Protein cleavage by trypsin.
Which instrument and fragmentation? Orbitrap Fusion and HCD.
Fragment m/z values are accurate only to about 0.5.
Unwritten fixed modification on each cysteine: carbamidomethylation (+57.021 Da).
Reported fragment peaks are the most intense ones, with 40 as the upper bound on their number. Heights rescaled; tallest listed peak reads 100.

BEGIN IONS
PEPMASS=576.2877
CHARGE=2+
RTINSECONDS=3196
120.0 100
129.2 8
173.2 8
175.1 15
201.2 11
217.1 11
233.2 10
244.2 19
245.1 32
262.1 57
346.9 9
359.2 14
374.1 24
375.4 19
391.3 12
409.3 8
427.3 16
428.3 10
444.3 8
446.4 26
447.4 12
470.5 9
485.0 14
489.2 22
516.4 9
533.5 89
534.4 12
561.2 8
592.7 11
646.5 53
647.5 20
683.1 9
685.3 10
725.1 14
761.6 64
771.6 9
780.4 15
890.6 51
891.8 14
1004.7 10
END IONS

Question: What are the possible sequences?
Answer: FNEDLSALSR
Confidence: 99%

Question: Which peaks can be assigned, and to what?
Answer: y1 = 175.1, y3 = 375.4, y4 = 446.4, y5 = 533.5, y6 = 646.5, y7 = 761.6, y8 = 890.6, y9 = 1004.7, b3 = 391.3, y5-NH3 = 516.4, b2-NH3 = 245.1, b3-NH3 = 374.1, b4-NH3 = 489.2, b2-H2O or y2-H2O = 244.2, b2 or y2 = 262.1, y5 13C = 534.4, y6 13C = 647.5, y8 13C = 891.8

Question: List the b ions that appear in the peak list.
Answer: b3.

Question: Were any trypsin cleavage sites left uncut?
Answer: Missed cleavages: none.

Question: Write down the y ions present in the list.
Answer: y1, y3, y4, y5, y6, y7, y8 and y9.